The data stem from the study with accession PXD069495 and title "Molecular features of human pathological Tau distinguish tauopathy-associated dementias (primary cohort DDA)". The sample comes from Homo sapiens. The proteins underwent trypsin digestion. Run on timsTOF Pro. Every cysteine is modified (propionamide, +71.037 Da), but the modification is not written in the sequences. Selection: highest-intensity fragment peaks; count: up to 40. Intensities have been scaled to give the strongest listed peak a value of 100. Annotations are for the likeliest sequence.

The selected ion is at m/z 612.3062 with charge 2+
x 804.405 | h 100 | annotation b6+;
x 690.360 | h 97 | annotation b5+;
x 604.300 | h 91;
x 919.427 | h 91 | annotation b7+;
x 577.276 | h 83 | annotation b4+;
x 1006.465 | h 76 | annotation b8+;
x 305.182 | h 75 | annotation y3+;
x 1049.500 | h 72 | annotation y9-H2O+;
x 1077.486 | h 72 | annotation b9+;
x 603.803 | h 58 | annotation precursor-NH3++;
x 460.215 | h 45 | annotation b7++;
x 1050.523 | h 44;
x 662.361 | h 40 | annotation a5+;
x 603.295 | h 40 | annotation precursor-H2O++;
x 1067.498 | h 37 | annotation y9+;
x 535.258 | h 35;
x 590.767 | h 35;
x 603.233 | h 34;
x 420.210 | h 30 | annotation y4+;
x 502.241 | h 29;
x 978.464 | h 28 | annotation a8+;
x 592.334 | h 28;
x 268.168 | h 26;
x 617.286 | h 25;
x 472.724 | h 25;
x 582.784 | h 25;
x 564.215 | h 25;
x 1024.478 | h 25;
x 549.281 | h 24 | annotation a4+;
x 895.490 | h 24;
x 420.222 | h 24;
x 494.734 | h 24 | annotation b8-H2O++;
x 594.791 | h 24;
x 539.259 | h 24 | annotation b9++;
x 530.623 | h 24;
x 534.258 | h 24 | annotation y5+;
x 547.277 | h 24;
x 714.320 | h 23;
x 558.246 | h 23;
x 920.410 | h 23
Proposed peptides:
1. REYQLNDSAK, 99%
Formula: C51H82N16O19
Theoretical neutral mass: 1222.5942 Da
Error: +3.0 ppm
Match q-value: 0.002
Observed mass: 1222.598 Da
Residues the ladder does not order: E2-Q4